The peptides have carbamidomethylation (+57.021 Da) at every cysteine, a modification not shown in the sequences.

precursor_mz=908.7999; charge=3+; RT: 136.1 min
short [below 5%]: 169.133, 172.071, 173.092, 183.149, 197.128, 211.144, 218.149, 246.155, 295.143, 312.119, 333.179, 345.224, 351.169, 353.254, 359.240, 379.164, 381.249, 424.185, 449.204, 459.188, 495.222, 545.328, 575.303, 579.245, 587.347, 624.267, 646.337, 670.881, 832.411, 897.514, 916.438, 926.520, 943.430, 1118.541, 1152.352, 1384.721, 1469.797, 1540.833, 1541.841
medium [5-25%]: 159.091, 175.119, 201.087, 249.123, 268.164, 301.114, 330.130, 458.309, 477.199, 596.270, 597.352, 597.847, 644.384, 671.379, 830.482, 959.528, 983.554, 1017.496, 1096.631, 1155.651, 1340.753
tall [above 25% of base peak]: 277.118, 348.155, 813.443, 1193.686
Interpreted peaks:
mz,ion
159.091,imm(W)
172.071,b2
175.119,y1
246.155,y2
301.114,b3
359.240,y3
644.384,y5
830.482,y7
943.430,b9
959.528,y8
1155.651,y10
1384.721,y12
Candidate sequences:
#1 NGEIEETGLGAGVLNDPVESVVWLAR 0.90
Modifications: none; Molecular formula: C119H190N32O41; Monoisotopic mass: 2723.3766 Da; Precursor error: +0.5 ppm; Share of listed intensity explained: 13%; Cleavages seen: 11 of 25; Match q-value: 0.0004; Species: Ruegeria pomeroyi; Neutral mass: 2723.378 Da; Order not fixed by the main ion series: N1-G2, I4-L9, G10-L14, N15-D16, P17-V18, S20-V21, V22-W23
Probable second peptide in the scan: FEAEFPLGLPEELGLR, charge 2, m/z 908.98; its peaks: b2 277.118, y3 345.224, b3 348.155, y4 458.309, b4 477.199, y5 587.347, b5 624.267, y7 813.443, y9 983.554, y10 1096.631, y11 1193.686, y12 1340.753, y13 1469.797, y14 1540.833

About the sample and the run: Organisms in this study: Alteromonas macleodii and Ruegeria pomeroyi DSS-3. Experimental condition: strain: DSS-3; material: cells; medium: acetate. Proteins were subjected to digestion with trypsin. Data acquired on Orbitrap Fusion.